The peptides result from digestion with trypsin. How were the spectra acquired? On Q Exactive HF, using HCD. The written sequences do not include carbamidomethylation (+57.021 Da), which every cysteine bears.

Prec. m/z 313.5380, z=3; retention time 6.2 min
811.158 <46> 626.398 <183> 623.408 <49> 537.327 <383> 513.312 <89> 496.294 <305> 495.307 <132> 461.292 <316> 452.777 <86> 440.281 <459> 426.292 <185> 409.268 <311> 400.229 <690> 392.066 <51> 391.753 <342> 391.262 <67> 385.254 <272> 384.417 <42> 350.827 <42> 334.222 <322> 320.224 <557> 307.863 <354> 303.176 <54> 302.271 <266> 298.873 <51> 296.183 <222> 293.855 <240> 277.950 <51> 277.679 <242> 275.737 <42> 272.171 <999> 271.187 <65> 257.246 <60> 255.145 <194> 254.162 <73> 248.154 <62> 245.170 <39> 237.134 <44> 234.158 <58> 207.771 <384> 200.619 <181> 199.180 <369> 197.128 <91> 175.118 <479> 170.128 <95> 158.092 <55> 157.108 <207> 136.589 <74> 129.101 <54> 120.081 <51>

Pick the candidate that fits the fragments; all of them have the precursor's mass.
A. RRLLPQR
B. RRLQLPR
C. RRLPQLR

B, RRLQLPR. Matched b and y ions by option: 9 for A, 11 for B and 6 for C.

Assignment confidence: 99%
Peak identities: y2 = 272.171, y1 = 175.118, b4-NH3 = 537.327, precursor-NH3 3+ = 307.863, y6 2+ = 391.753, b5 2+ = 334.222, b3-NH3 = 409.268, y3 = 385.254, b4 2+ = 277.679, b2-NH3 = 296.183, b2 2+ = 157.108, y2-NH3 = 255.145, b3 = 426.292, y5 = 626.398, y4 = 513.312, y2 2+ = 136.589, y2-H2O = 254.162, y1-NH3 = 158.092